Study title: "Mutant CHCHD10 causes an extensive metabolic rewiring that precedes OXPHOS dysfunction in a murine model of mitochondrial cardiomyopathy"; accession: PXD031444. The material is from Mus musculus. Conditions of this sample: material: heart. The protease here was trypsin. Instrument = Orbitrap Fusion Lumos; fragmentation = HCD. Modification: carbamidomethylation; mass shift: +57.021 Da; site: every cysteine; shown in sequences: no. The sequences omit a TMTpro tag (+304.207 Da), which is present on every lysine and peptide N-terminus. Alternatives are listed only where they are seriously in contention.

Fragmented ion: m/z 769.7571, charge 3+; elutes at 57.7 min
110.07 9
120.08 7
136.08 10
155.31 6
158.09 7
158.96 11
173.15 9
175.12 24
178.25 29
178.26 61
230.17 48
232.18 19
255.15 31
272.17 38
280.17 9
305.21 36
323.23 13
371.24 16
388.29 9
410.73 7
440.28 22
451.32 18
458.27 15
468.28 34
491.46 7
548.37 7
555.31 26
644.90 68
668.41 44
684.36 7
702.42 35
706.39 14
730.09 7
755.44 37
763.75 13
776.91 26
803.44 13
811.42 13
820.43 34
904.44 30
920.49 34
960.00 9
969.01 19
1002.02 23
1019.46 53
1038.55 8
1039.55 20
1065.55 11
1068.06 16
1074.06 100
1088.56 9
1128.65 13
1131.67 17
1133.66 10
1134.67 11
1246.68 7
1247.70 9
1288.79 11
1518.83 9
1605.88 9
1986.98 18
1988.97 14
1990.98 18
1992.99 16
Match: YSFSDDTKSPLSVPR (prob. 99%)
PTMs: only the fixed ones; Theoretical neutral mass: 2306.2404 Da; Precursor error: +3.9 ppm; Matched intensity: 52%; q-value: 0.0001; Protein's organism: Mus musculus; Precursor neutral mass: 2306.249 Da; Order not shown by the fragments: T7-K8, P10-L11
Fragment annotation:
- Imm-F, 120.08
- Imm-Y, 136.08
- y1-NH3, 158.09
- y1, 175.12
- y2-NH3, 255.15
- y2, 272.17
- cleaved tag, 305.21
- y3, 371.24
- a1, 440.28
- y4, 458.27
- b1, 468.28
- b2, 555.31
- y9++, 644.90
- y6, 668.41
- b3-H2O, 684.36
- y7, 755.44
- p-H2O+++, 763.75
- b8++, 776.91
- y12++, 803.44
- b9-H2O++, 811.42
- b9++, 820.43
- b5, 904.44
- y14++, 920.49
- b12-H2O++, 960.00
- b12++, 969.01
- b6, 1019.46
- y9, 1288.79
- y11, 1518.83
- y12, 1605.88